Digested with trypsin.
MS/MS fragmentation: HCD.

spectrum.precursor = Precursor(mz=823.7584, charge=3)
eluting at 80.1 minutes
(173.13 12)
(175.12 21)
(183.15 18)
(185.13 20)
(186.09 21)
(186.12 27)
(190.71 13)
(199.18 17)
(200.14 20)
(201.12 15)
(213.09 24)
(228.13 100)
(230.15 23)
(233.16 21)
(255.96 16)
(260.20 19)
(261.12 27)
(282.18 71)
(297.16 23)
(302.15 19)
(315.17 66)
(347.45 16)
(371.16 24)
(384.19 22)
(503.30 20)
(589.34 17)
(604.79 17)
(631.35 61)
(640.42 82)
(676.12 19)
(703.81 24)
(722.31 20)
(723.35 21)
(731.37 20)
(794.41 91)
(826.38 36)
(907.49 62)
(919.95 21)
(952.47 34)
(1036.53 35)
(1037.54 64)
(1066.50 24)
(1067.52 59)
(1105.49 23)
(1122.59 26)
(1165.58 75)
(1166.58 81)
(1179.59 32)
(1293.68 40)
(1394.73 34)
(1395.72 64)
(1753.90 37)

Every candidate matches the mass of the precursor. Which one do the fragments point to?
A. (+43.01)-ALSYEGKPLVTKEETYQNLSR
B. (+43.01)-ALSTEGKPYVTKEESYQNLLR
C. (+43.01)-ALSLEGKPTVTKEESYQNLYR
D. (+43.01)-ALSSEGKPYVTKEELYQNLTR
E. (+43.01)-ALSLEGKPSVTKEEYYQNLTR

(+43.01)-ALSSEGKPYVTKEELYQNLTR, option D.

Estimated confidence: near certain
Fragment matches: 173.13 int LS-CO; 175.12 y(1); 186.12 y(3)-H2O^2; 200.14 a(2); 201.12 int LS; 228.13 b(2); 230.15 int TK; 261.12 int PY; 297.16 b(3)-H2O; 315.17 b(3); 384.19 b(4)-H2O; 503.30 y(4); 631.35 y(5); 794.41 y(6); 907.49 y(7); 919.95 b(16)^2; 1036.53 y(8); 1165.58 y(9); 1166.58 y(9)+i; 1293.68 y(10); 1394.73 y(11); 1753.90 y(14)